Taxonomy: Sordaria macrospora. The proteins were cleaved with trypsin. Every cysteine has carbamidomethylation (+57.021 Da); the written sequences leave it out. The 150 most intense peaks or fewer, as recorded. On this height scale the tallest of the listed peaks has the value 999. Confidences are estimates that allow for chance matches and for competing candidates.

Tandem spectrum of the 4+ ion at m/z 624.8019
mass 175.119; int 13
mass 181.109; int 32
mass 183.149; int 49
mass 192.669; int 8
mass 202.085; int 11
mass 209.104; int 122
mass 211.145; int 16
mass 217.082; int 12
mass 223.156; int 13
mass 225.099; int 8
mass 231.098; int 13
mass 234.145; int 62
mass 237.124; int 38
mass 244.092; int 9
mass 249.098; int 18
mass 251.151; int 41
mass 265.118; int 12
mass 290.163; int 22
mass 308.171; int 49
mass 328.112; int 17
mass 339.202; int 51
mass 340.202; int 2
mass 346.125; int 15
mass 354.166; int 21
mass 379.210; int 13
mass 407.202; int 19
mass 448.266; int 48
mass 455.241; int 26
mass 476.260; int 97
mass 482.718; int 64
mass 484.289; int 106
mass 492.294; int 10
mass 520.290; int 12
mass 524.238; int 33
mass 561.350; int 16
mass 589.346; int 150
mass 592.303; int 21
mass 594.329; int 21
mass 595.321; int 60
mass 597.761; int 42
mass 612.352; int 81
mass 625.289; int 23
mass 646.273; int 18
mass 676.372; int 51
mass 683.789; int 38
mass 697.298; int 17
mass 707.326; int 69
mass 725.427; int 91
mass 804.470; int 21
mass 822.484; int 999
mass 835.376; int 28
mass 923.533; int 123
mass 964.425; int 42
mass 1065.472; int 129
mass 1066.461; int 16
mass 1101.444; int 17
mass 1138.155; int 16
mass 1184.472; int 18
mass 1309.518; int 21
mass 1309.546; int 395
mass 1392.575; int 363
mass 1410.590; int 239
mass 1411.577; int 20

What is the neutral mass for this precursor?
From (m/z − 1.00728) × 4 we get 2495.178 Da.

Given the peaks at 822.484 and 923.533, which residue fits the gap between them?
Delta = 101.049; match: threonine (T) (residue mass 101.048).

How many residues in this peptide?
21 residues long.

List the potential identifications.
1) HAVFHDQETEDTYTPLQHISK [0.99]

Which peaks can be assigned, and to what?
234.145,y2
484.289,y4
612.352,y5
725.427,y6
822.484,y7
923.533,y8
594.329,y10++
209.104,b2
308.171,b3
455.241,b4
592.303,b5
707.326,b6
354.166,b6++
835.376,b7
964.425,b8
482.718,b8++
1065.472,b9
597.761,b10++
1309.546,b11
1410.590,b12
595.321,y5-NH3
804.470,y7-H2O
290.163,b3-H2O
524.238,b9-H2O++
646.273,b11-H2O++
1392.575,b12-H2O
697.298,b12-NH3++
181.109,a2
183.149,internal PL-CO
211.145,internal PL
217.082,internal DT
223.156,internal HI-CO
231.098,internal ET
237.124,internal TY-CO
244.092,internal DQ
251.151,internal HI
265.118,internal TY
328.112,internal TED-H2O
339.202,internal PLQ
346.125,internal TED
379.210,internal LQH
476.260,internal PLQH
492.294,internal LQHI
589.346,internal PLQHI
340.202,internal PLQ 13C

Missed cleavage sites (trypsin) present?
Missed sites: 0.